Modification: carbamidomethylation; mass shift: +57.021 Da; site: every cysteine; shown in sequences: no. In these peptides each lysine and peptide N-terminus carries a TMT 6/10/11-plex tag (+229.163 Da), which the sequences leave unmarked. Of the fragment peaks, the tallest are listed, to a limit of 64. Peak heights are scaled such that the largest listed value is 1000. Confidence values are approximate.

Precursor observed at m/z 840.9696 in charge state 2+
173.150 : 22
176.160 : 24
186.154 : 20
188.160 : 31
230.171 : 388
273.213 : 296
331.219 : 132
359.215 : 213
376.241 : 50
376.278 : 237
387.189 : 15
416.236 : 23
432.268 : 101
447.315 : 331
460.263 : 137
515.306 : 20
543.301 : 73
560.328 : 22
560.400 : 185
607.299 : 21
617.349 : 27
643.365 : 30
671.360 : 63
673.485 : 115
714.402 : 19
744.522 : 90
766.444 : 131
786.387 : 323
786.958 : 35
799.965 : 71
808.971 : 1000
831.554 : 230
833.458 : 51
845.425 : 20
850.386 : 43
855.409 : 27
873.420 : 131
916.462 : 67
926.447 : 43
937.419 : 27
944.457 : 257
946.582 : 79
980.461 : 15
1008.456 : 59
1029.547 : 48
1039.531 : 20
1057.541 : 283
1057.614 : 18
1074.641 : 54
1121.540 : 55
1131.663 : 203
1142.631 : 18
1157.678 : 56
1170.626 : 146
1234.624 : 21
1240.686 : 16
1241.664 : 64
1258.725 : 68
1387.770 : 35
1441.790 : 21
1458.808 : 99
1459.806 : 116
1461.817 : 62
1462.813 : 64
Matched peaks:
m/z 376.278: y1
m/z 447.315: y2
m/z 560.400: y3
m/z 673.485: y4
m/z 744.522: y5
m/z 831.554: y6
m/z 946.582: y7
m/z 1074.641: y8
m/z 359.215: b1
m/z 460.263: b2
m/z 607.299: b3
m/z 850.386: b5
m/z 937.419: b6
m/z 1008.456: b7
m/z 1121.540: b8
m/z 1234.624: b9
m/z 1057.614: y8-NH3
m/z 1157.678: y9-CH4SO
m/z 1258.725: y10-CH4SO
m/z 543.301: b3-CH4SO
m/z 671.360: b4-CH4SO
m/z 786.387: b5-CH4SO
m/z 873.420: b6-CH4SO
m/z 944.457: b7-CH4SO
m/z 1057.541: b8-CH4SO
m/z 1170.626: b9-CH4SO
m/z 1241.664: b10-CH4SO
m/z 331.219: a1
m/z 432.268: a2
m/z 980.461: a7
m/z 808.971: prec-CH4SO²⁺
m/z 387.189: int DSAL
m/z 230.171: whole tag
Proposed sequence: ETM(+15.99)QDSALIAK (99%)
Modified residues: oxidation on M3 | Elemental formula: C66[13C]8H127N15[15N]2O24S | Monoisotopic mass: 1679.9170 Da | Explained intensity: 74% | Cleavages seen: 10 of 10 | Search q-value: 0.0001 | Protein match: Chaperone protein HtpG (htpG, Q24VT7) | Protein positions: 325-335 | Taxon: Desulfitobacterium hafniense | Precursor neutral mass: 1679.925 Da

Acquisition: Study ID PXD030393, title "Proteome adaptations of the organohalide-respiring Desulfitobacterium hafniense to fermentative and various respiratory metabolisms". The sample under study is from Desulfitobacterium hafniense DCB-2. Experimental condition: strain: DCB-2; material: cells; extract: OFF-Gel peptide fraction; fraction: 01. Digestion was done with trypsin. Which instrument and fragmentation? Orbitrap Fusion Lumos and HCD.